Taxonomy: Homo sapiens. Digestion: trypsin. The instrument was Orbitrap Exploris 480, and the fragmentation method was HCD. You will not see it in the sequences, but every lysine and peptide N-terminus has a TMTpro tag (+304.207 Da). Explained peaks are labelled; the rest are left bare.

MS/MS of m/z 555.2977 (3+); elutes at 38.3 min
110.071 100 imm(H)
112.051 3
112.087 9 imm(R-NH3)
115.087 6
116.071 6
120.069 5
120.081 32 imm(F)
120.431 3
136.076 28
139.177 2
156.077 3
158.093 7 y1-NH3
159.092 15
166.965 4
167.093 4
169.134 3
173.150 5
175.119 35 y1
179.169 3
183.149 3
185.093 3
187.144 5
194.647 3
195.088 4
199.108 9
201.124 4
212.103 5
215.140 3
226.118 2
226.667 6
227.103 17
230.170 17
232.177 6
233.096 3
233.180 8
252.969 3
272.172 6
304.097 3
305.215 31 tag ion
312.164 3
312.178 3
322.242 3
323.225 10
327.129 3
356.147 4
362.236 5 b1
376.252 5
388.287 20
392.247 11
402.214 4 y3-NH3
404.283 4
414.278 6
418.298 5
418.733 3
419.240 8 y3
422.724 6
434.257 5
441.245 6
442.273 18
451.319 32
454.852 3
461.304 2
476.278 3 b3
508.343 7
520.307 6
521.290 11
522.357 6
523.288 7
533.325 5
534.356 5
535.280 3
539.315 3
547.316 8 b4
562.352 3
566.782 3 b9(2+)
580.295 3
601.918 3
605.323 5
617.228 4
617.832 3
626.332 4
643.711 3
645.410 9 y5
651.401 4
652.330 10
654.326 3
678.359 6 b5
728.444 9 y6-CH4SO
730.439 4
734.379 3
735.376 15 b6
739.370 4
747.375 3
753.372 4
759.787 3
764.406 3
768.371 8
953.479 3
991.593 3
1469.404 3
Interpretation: GGGAMGHM(+15.99)LLPFR
Estimated probability: 99%
Modified residues: oxidation on M8
Molecular formula: C67[13C]7H119N19[15N]2O18S2
Monoisotopic mass: 1662.8659 Da
Mass error: +3.2 ppm
Bonds covered: 9 of 12
Protein: Epimerase family protein SDR39U1 (SDR39U1, Q9NRG7)
Residues: 164-176
Protein's organism: Homo sapiens
Observed mass: 1662.871 Da